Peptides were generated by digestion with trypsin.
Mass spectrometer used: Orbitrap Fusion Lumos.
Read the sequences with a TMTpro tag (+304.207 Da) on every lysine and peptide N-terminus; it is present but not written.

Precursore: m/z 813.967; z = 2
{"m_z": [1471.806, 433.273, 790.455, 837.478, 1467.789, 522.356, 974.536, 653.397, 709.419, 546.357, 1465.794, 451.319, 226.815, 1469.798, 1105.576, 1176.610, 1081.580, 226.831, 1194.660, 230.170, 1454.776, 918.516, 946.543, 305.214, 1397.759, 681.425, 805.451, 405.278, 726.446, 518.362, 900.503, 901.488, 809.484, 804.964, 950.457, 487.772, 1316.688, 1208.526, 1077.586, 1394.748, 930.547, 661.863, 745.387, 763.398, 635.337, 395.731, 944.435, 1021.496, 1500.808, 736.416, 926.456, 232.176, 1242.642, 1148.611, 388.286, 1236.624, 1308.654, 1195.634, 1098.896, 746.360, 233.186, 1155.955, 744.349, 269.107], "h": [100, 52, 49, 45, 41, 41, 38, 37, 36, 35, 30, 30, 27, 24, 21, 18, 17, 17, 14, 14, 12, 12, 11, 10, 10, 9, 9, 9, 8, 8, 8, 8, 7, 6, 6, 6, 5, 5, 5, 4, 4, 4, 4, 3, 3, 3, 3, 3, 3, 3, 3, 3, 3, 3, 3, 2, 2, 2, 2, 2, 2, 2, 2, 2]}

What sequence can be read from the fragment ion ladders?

The neutral mass of the precursor (m/z 813.967, 2+) is 1625.919 Da.

y ladder, starting at 19.018 for water plus a proton, read from the C-terminus:
y1 451.319: +432.301 = K(+304.21)
y2 522.356: +71.037 = A
y3 653.397: +131.041 = M
y4 790.455: +137.058 = H
y5 918.516: +128.061 = Q
y6 1081.580: +163.064 = Y
y7 1194.660: +113.080 = L/I
Subtract the last y ion from the whole peptide (MH+): 432.27 = Q with the terminal +304.21

The b ladder begins at 1.007 (a proton) and is read from the N-terminus:
b1 433.273: +432.266 = Q with the terminal +304.21
b2 546.357: +113.084 = L/I
b3 709.419: +163.062 = Y
b4 837.478: +128.059 = Q
b5 974.536: +137.058 = H
b6 1105.576: +131.040 = M
b7 1176.610: +71.034 = A
MH+ less water exceeds the last b ion by 432.31, corresponding to K(+304.21)

QLYQHMAK, calculated mass 1625.921 Da, is the peptide that was matched. The steps do not tell L from I, so the letters chosen there are not shown by the ladders.

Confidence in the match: confident, 99%
Identified fragments:
int(HM)	269.11
intact tag	305.21
y4 2+	395.73
a1	405.28
b1	433.27
y1	451.32
b5 2+	487.77
a2	518.36
y2	522.36
b2	546.36
y3	653.40
a3	681.43
b3	709.42
y4	790.46
p-H2O 2+	804.96
p-NH3 2+	805.45
a4	809.48
b4	837.48
y5-NH3	901.49
y5	918.52
a5	946.54
b5	974.54
a6	1077.59
y6	1081.58
b6	1105.58
b7	1176.61
y7	1194.66